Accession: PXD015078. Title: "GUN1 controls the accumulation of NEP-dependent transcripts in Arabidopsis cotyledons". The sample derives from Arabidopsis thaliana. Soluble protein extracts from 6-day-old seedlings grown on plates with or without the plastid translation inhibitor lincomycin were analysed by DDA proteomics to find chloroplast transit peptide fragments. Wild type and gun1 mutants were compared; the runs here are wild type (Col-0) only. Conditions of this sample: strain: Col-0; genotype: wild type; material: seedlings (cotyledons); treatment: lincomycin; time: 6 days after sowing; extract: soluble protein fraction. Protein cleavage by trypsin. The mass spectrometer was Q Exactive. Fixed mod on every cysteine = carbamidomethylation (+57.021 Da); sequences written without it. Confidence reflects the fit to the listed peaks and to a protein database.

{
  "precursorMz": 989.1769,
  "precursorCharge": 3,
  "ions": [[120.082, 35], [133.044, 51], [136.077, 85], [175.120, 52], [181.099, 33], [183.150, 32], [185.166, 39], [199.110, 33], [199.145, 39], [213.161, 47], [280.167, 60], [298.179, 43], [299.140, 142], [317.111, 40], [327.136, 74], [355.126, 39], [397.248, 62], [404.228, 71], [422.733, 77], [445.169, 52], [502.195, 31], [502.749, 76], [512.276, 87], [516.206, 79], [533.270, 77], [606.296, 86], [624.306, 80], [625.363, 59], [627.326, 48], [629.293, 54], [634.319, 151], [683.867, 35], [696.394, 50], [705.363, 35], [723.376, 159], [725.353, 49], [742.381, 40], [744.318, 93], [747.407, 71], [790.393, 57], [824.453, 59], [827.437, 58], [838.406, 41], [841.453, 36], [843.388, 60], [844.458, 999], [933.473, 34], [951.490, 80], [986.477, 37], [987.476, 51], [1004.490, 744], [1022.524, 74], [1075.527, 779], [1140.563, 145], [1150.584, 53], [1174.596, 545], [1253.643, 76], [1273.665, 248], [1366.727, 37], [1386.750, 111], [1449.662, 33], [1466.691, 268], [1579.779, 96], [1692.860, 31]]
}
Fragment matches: imm C(cam) 133.044, imm Y 136.077, y1 175.120, int(PT-H2O) 181.099, int(LV-CO) 185.166, int(PT) 199.110, int(VV) 199.145, int(LV) 213.161, int(PTV-H2O) 280.167, int(PTV) 298.179, a2 299.140, int(NSD) 317.111, b2 327.136, int(PTVV) 397.248, y3 404.228, y7++ 422.733, int(QNSD) 445.169, y8++ 502.749, int(PTVVD) 512.276, y4 533.270, b5-H2O 606.296, b5 624.306, int(PTVVDL) 625.363, y5 634.319, b6-H2O 705.363, b6 723.376, y6 747.407, y7-NH3 827.437, b7 838.406, y7 844.458, b8-H2O 933.473, b8 951.490, y8-H2O 986.477, y8 1004.490, b9 1022.524, y9 1075.527, b10 1150.584, y10 1174.596, y11 1273.665, y12 1386.750, b13-NH3 1449.662, b13 1466.691, b14 1579.779, b15 1692.860
Likeliest peptide: YYPTVVDLAQNSDILVVACPLTEQTR
How sure: very strong
Not ruled out: none in contention
Mods: only the fixed ones
Share of listed intensity explained: 85%
Cleavages seen: 19 of 25